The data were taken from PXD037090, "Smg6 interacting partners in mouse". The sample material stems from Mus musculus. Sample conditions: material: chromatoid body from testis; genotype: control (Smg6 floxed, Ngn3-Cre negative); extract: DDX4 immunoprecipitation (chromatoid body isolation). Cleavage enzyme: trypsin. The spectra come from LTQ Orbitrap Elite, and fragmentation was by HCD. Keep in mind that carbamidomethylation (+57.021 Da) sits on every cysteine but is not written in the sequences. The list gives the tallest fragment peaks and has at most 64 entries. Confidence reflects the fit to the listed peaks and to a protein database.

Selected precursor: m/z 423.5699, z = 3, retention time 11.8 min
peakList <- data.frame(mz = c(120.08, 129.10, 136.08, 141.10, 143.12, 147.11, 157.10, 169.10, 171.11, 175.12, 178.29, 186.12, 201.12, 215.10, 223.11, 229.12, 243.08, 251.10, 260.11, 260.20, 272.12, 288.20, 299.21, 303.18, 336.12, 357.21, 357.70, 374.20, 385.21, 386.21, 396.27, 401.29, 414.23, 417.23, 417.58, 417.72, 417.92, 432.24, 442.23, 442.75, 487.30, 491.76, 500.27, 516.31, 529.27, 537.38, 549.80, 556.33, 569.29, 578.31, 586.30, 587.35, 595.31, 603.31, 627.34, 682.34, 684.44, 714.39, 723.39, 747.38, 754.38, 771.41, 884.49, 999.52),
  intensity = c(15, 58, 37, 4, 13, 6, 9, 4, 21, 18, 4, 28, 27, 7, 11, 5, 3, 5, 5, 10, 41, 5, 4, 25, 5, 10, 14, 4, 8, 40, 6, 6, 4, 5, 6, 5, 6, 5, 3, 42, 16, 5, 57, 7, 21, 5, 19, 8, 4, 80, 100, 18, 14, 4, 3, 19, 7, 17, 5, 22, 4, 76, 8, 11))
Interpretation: LGVDIGKGPEQR
Match confidence: almost certain
Other candidates: none close
Modifications: none
Formula: C54H93N17O18
Calculated monoisotopic mass: 1267.6884 Da
Error: -0.5 ppm
Share of listed intensity explained: 72%
Bonds covered: 10 of 11
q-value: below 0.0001
Protein's organism: Mus musculus
Residues the ladder does not order: P9-E10
Explained peaks: 129.10: internal-GV-CO | 143.12: a2 | 157.10: internal-GV | 171.11: b2 | 175.12: y1 | 186.12: internal-GK | 201.12: internal-DI-CO | 215.10: internal-VD | 229.12: internal-DI | 272.12: internal-GVD | 299.21: internal-IGK | 303.18: y2 | 357.21: a4 | 357.70: y6²⁺ | 385.21: b4 | 386.21: y7²⁺ | 414.23: internal-DIGK | 442.75: y8²⁺ | 491.76: y9-NH3²⁺ | 500.27: y9²⁺ | 529.27: y4 | 549.80: y10²⁺ | 578.31: y11²⁺ | 586.30: y5 | 714.39: y6 | 754.38: y7-NH3 | 771.41: y7 | 884.49: y8 | 999.52: y9